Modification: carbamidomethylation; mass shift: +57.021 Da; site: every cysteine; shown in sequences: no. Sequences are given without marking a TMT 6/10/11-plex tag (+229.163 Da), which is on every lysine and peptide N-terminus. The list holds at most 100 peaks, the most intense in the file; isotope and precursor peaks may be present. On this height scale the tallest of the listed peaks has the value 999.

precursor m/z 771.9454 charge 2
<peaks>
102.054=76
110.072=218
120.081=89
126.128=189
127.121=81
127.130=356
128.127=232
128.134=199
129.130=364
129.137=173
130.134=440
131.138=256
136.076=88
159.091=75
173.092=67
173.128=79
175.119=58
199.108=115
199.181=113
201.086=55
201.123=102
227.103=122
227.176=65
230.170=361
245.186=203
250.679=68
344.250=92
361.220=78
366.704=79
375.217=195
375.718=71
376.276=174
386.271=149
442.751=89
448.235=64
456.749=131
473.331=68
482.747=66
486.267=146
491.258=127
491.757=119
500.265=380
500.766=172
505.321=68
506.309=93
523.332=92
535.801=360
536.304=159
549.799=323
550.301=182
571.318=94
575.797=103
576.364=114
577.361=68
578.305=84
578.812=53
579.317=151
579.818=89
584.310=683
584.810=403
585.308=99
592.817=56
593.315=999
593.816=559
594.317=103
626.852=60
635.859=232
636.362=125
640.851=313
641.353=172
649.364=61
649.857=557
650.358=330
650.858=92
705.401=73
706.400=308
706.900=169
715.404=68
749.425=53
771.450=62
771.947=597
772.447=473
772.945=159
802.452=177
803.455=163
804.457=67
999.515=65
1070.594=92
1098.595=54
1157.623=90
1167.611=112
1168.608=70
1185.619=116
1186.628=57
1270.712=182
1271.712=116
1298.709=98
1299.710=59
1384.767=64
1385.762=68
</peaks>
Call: RHPEYSVSLLL (very high)
PTMs: only the fixed ones
Elemental formula: C68[13C]4H116N17[15N]O19
Calculated monoisotopic mass: 1541.8769 Da
Bonds covered: 9 of 10
From protein: Albumin (ALB, P49822)
Position in protein: 361-371
Organism: Canis lupus
Observed mass: 1541.876 Da
Residues the ladder does not order: P3-E4
Peak annotations: y2 at 245.186; y10 at 1157.623; y10++ at 579.317; b1 at 386.271; b2 at 523.332; b4 at 749.425; b5++ at 456.749; b6 at 999.515; b6++ at 500.265; b7 at 1098.595; b7++ at 549.799; b8 at 1185.619; b8++ at 593.315; b9 at 1298.709; b9++ at 649.857; b10++ at 706.400; y2-H2O at 227.176; b2-H2O at 505.321; b2-NH3 at 506.309; b5-NH3++ at 448.235; b6-H2O++ at 491.258; b8-H2O at 1167.611; b8-H2O++ at 584.310; b9-H2O++ at 640.851; a7 at 1070.594; a9 at 1270.712; precursor++ at 771.947; int(SL-CO) at 173.128; int(PE-CO) at 199.108; int(SL) at 201.123; int(PE) at 227.103; Imm-E at 102.054; Imm-H at 110.072; Imm-Y at 136.076; cleaved tag at 230.170; reporter at 126.128; reporter at 127.121; reporter at 127.130; reporter at 128.127; reporter at 128.134; reporter at 129.130; reporter at 129.137; reporter at 130.134; reporter at 131.138; b6-H2O++ iso1 at 491.757; b6++ iso1 at 500.766; b7++ iso1 at 550.301; y10++ iso1 at 579.818; b8-H2O++ iso1 at 584.810; b8-H2O++ iso2 at 585.308; b8++ iso1 at 593.816; b8++ iso2 at 594.317; b9-H2O++ iso1 at 641.353; b9++ iso1 at 650.358; b9++ iso2 at 650.858; b10++ iso1 at 706.900; precursor++ iso1 at 772.447; precursor++ iso2 at 772.945; b8-H2O iso1 at 1168.608; b8 iso1 at 1186.628; a9 iso1 at 1271.712; b9 iso1 at 1299.710

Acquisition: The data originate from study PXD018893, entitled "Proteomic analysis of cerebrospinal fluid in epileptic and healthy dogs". The sample comes from Canis lupus familiaris. Experimental condition: material: cerebrospinal fluid. Proteolysis: trypsin. The instrument was Q Exactive Plus.